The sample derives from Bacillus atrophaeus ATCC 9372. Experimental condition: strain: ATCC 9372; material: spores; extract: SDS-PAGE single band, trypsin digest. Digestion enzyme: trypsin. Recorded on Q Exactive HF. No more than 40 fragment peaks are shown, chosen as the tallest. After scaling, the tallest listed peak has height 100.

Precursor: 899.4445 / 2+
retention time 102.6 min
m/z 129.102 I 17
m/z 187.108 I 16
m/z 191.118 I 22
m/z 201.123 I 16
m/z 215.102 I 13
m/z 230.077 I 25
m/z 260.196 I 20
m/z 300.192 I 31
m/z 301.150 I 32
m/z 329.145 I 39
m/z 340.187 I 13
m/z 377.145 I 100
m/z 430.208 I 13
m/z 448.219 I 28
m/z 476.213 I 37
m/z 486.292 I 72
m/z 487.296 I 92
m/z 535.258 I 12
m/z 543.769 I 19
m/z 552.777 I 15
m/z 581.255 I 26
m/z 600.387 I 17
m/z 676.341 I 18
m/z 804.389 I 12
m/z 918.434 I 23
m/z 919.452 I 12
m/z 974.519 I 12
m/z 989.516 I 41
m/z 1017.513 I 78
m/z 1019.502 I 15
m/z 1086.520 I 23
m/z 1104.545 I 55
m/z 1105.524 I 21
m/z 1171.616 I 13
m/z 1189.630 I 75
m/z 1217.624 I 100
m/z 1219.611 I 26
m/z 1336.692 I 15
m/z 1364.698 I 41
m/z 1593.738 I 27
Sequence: AFSVDRQNVSIFGGDVS [0.99]
Chemical formula: C78H120N22O27 | Monoisotopic mass: 1796.8693 Da | Matched intensity: 67% | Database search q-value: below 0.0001 | From protein: Inner spore coat protein (BATR1942_18400, A0ABM5M311) | Taxon: Bacillus atrophaeus | Order taken from the database: A1-R6, G13-D15, V16-S17
Ions assigned: 1217.624 -> b11; 377.145 -> FGGD internal; 1017.513 -> b9; 1189.630 -> a11; 1104.545 -> b10; 989.516 -> a9; 1364.698 -> b12; 329.145 -> GGDV internal; 301.150 -> NVS internal; 300.192 -> VSI internal; 1593.738 -> b15; 581.255 -> y6; 230.077 -> GGD internal; 918.434 -> b8; 1086.520 -> b10-18; 191.118 -> a2; 1105.524 -> y11-17; 543.769 -> b10-18^2; 676.341 -> b6; 187.108 -> y2-18; 552.777 -> b10^2; 1336.692 -> a12; 804.389 -> b7